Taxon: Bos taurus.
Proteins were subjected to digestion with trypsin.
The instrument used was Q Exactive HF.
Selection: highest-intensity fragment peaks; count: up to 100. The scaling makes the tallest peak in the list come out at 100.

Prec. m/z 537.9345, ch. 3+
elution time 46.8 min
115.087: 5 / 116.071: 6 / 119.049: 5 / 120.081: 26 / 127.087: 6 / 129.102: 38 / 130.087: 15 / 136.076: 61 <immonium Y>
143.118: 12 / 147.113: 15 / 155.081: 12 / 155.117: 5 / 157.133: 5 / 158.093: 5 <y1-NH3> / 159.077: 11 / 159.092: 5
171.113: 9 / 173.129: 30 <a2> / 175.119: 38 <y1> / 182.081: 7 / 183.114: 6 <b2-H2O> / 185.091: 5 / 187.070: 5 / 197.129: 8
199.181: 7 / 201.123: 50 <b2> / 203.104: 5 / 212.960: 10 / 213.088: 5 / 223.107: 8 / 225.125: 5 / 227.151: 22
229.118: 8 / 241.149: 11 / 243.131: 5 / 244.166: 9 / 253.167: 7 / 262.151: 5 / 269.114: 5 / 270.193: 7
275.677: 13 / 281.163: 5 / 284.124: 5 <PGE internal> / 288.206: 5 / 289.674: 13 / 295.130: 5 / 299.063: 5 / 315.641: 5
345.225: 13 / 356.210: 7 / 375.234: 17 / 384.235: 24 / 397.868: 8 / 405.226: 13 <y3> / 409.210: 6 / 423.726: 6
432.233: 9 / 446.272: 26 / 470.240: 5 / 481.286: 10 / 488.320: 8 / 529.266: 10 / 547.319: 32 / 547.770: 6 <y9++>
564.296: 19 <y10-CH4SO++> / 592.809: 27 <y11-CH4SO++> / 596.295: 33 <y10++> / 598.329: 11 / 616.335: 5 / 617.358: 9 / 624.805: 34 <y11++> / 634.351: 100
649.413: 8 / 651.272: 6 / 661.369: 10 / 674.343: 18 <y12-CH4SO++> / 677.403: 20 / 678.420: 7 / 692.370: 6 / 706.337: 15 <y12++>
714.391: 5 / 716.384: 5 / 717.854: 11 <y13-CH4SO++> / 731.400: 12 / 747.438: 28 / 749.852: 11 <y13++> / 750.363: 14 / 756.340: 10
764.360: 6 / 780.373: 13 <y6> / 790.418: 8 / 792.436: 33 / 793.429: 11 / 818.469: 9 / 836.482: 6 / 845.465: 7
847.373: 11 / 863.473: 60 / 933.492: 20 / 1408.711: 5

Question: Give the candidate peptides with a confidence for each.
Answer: LSYGPGEKDM(+15.99)IVMR
Conf.: 0.98
Likely co-fragmented peptide: LRNPPVNAISTTVAR (3+), giving 270.193: b2 | 345.225: y3 | 384.235: b3 | 446.272: y4 | 481.286: b4 | 547.319: y5 | 634.351: y6 | 677.403: b6 | 747.438: y7 | 818.469: y8